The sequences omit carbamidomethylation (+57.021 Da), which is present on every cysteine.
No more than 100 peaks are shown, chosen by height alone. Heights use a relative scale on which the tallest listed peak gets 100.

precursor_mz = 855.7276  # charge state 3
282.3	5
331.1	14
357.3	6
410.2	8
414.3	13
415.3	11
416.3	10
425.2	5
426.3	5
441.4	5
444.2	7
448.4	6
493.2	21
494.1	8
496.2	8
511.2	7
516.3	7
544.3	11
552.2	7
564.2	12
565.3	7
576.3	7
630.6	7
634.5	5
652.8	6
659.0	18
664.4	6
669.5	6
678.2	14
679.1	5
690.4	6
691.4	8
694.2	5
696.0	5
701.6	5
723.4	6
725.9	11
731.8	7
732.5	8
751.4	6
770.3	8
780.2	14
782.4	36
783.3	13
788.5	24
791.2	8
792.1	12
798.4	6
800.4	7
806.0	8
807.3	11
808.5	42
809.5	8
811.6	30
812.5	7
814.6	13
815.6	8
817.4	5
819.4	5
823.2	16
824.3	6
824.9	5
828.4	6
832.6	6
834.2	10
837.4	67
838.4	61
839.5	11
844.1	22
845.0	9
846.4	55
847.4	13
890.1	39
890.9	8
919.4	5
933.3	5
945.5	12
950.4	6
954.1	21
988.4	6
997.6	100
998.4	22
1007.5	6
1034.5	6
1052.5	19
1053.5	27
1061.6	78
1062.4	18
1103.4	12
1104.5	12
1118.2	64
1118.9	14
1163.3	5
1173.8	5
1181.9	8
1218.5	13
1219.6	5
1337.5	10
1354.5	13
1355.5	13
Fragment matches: 791.2 = y6, 919.4 = y7, 1103.4 = y9, 659.0 = y11^2+, 751.4 = y14^2+, 808.5 = y16^2+, 890.1 = y17^2+, 954.1 = y18^2+, 997.6 = y19^2+, 1061.6 = y20^2+, 1118.2 = y21^2+, 1181.9 = y22^2+, 788.5 = y22^3+, 331.1 = b3, 444.2 = b4, 950.4 = b8, 1007.5 = b9, 516.3 = y4-NH3, 1052.5 = y20-H2O^2+, 770.3 = b7-NH3, 1104.5 = b11-NH3, 544.3 = a5, 780.2 = y15^2+ or b16^2+
Peptide call: MAQLQSQYGGGGAGRPSQEEQEEK (confidence 0.99)
Modified residues: none; Formula: C104H165N33O41S; Theoretical neutral mass: 2564.1561 Da; Matched intensity: 37%; Bond coverage: 13 of 23; Measured neutral mass: 2564.161 Da; Residues whose order the peaks leave open: M1-A2, G11-A13, G14-R15, P16-S17, E19-K24

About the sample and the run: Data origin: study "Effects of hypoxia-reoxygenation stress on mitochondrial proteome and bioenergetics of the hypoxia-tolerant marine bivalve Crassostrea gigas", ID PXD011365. Sample: Magallana gigas. The peptides result from digestion with trypsin. The fragment scans are low resolution (about ±0.5 m/z).